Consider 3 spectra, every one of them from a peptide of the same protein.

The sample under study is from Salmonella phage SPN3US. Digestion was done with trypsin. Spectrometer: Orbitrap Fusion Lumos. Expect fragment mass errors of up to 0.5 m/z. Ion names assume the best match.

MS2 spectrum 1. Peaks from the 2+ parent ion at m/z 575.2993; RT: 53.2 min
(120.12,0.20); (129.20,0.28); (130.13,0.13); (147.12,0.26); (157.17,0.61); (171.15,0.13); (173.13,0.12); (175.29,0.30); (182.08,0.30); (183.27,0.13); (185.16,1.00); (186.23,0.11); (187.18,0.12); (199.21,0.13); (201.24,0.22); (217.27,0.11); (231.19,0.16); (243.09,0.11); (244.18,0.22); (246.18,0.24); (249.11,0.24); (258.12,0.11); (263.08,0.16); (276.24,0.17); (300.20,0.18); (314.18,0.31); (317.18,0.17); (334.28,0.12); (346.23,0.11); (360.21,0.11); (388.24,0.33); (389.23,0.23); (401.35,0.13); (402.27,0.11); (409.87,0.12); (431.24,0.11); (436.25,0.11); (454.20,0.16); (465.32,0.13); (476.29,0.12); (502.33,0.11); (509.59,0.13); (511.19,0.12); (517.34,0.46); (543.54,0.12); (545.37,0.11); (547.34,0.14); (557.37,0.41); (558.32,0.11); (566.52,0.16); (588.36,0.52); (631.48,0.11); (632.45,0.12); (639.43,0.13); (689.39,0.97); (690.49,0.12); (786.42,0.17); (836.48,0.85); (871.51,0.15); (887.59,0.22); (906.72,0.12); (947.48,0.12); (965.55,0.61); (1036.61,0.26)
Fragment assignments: 175.29 is y1 +R | 388.24 is y3 +NV | 517.34 is y4 +E | 588.36 is y5 +A | 689.39 is y6 +T | 836.48 is y7 +F | 965.55 is y8 +E | 1036.61 is y9 +A | 185.16 is b2 +LA | 314.18 is b3 +E | 157.17 is a2 or y1-H2O | 566.52 is p-H2O++ | 120.12 is Imm-F | 690.49 is y6 isotope
Best candidate: LAEFTAENVR
Estimated probability: 0.99
Next best: none close

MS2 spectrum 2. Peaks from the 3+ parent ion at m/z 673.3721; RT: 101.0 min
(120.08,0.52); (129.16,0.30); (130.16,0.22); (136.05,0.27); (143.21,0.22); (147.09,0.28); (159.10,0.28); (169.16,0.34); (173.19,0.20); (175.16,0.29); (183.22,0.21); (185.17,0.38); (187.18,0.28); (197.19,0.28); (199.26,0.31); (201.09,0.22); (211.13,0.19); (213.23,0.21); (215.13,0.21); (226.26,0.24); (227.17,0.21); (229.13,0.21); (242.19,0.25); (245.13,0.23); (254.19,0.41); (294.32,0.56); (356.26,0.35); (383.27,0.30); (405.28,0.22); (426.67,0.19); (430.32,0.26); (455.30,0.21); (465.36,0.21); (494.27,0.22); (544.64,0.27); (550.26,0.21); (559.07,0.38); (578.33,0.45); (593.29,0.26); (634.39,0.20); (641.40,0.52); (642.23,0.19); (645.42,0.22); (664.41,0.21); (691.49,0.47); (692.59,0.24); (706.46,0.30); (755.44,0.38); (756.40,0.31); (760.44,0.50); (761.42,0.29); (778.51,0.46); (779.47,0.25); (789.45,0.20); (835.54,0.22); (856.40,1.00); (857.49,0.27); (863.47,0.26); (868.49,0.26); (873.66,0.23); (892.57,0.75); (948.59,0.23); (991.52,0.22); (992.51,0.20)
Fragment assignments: 147.09 is y1 +K | 294.32 is y2 +F | 494.27 is y4 +AE | 641.40 is y5 +F | 755.44 is y6 +N | 856.40 is y7 +T | 664.41 is y12++ | 213.23 is b2 +VI | 465.36 is b4 +DH | 578.33 is b5 +L | 691.49 is b6 +L | 778.51 is b7 +S | 948.59 is b9 +IG | 129.16 is y1-H2O | 405.28 is y3-H2O | 873.66 is b8-H2O | 185.17 is a2 | 120.08 is Imm-F | 642.23 is y5 isotope | 692.59 is b6 isotope | 779.47 is b7 isotope | 857.49 is y7 isotope
Best candidate: VIDHLLSIGTLTNFAEFK
Estimated probability: 0.99
Next best: none close

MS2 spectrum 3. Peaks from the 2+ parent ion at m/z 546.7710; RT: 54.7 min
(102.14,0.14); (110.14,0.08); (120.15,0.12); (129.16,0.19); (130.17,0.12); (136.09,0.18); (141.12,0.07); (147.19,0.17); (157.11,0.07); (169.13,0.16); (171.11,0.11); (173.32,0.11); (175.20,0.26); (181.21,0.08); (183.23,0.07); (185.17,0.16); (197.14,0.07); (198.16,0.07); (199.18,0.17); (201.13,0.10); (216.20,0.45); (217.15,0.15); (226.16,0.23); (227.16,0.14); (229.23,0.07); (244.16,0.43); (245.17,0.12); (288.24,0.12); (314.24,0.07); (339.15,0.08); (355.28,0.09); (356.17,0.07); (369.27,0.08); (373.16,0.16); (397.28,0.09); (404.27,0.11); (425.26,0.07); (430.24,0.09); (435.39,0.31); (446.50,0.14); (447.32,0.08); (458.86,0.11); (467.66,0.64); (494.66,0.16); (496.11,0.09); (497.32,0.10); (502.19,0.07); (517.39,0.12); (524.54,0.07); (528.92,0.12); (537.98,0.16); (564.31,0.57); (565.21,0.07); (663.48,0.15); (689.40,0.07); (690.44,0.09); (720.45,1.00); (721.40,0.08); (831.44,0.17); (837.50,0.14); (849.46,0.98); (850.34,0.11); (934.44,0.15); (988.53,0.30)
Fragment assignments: 175.20 is y1 +R | 288.24 is y2 +I | 435.39 is y3 +F | 564.31 is y4 +E | 663.48 is y5 +V | 720.45 is y6 +G | 849.46 is y7 +E | 425.26 is y7++ | 244.16 is b2 +NE | 373.16 is b3 +E | 430.24 is b4 +G | 157.11 is y1-H2O | 831.44 is y7-H2O | 226.16 is b2-H2O | 216.20 is a2 | 537.98 is p-H2O++ | 120.15 is Imm-F | 565.21 is y4 isotope | 721.40 is y6 isotope | 850.34 is y7 isotope
Best candidate: NEEGVEFIR
Estimated probability: 0.99
Next best: none close

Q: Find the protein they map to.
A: Uncharacterized protein (SPN3US_0018, G5DEB1).

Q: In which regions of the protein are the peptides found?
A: LAEFTAENVR (116-125), VIDHLLSIGTLTNFAEFK (214-231), NEEGVEFIR (261-269).

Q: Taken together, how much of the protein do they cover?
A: 37 of 759 amino acid residues (5%).